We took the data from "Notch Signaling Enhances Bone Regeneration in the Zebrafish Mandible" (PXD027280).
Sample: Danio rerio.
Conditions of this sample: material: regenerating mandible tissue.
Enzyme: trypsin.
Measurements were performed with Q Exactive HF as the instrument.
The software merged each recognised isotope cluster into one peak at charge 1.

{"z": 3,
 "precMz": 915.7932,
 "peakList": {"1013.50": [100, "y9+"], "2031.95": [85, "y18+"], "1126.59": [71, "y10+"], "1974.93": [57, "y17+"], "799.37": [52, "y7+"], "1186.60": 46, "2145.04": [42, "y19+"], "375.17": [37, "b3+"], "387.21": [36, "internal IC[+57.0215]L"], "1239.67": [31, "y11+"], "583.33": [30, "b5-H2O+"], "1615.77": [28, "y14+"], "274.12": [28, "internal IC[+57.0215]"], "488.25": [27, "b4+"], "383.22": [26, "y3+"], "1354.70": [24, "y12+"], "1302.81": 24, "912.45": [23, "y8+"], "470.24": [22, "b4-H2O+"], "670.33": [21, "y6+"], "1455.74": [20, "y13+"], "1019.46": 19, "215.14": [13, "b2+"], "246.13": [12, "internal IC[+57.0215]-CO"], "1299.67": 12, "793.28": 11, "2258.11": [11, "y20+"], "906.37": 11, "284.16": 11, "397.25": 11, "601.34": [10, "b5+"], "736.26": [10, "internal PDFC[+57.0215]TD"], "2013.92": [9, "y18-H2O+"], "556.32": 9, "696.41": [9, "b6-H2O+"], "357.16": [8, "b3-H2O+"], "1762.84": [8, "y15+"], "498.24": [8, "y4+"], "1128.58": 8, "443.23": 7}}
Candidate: TIC[+57.0215]LLLGPDFC[+57.0215]TDIITIETADHAR [99%]
Modifications: carbamidomethylation on C3 and carbamidomethylation on C11 | Formula: C119H193N31O39S2 | Theoretical neutral mass: 2744.3513 Da | Share of listed intensity explained: 84% | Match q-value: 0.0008 | Protein match: Major vault protein (mvp, Q6P3L0) | Residues: 527-550 | Precursor neutral mass: 2744.358 Da